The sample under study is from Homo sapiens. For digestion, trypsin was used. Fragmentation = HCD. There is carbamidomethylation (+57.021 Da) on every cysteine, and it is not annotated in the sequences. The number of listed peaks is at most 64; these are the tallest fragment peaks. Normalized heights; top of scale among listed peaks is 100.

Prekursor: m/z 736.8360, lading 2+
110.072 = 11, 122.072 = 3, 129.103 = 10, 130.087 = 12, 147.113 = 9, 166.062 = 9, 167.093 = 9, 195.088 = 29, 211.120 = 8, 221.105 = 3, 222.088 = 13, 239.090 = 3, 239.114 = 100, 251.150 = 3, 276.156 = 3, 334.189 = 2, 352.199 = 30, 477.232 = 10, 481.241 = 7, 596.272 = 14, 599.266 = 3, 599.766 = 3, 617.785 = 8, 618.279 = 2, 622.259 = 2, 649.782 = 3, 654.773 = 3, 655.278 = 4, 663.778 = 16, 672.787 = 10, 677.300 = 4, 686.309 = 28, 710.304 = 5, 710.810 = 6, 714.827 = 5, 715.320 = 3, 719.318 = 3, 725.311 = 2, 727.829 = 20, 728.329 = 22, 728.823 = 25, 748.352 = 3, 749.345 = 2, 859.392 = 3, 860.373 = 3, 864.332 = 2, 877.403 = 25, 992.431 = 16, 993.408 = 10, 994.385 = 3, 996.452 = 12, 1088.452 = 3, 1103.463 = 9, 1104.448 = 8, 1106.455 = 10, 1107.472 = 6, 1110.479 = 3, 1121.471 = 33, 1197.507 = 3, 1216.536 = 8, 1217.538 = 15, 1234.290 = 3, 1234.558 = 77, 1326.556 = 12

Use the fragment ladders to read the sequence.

Converting the precursor at m/z 736.8360 (2+) to neutral mass gives 1471.657 Da.

The y series goes from the C-terminus, and its starting value is water plus a proton (19.018):
y1 147.113: +128.095 = K
y2 276.156: +129.043 = E
y4 477.232: +201.076 = a mass that would fit N + S
y(n) 877.403: +400.171 = an open gap
y(n) 992.431: +115.028 = D
y(n) 1121.471: +129.040 = E
y(n) 1234.558: +113.087 = L/I
How far from the last y ion to MH+? 238.11 = a mass that would fit H + T

b fragments, read from the N-terminus, starting with one proton (1.007):
b2 239.114: +238.107 = a mass that would fit H + T
b3 352.199: +113.085 = L/I
b4 481.241: +129.042 = E
b5 596.272: +115.031 = D
b6 725.311: +129.039 = E
b(n) 1110.479: +385.168 = an open gap
b(n) 1197.507: +87.028 = S
b(n) 1326.556: +129.049 = E
MH+ minus water minus the last b ion: 128.10 = K

Between the cleavages of b 725.311 and y 477.232, by the precursor mass: 271.13 = a mass that would fit D + R
Between the cleavages of b 1110.479 and y 477.232, by the precursor mass: 114.04 = N

Sequence with mass gaps: (238.107 Da)LEDE(271.13 Da)NSEK. Leu and Ile weigh the same, so both are written L.

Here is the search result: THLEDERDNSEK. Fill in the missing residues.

The gap of 238.107 is TH, calculated 238.107.
The gap of 271.13 is RD, calculated 271.128.
The peptide's calculated mass is 1471.654 Da.

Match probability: 0.99
Annotation:
110.072,immonium H
129.103,y1-H2O
130.087,y1-NH3
147.113,y1
211.120,a2
221.105,b2-H2O
239.114,b2
251.150,int. HL
276.156,y2
334.189,b3-H2O
352.199,b3
477.232,y4
481.241,b4
596.272,b5
599.266,b10 2+
599.766,b10 2+ M+1
617.785,y10 2+
654.773,b11-H2O 2+
655.278,b11-H2O 2+ M+1
663.778,b11 2+
677.300,y11-H2O 2+
686.309,y11 2+
725.311,b6
727.829,precursor-H2O 2+
728.329,precursor-NH3 2+
859.392,y7-H2O
860.373,y7-NH3
877.403,y7
992.431,y8
1103.463,y9-H2O
1104.448,y9-NH3
1110.479,b9
1121.471,y9
1197.507,b10
1216.536,y10-H2O
1217.538,y10-NH3
1234.558,y10
1326.556,b11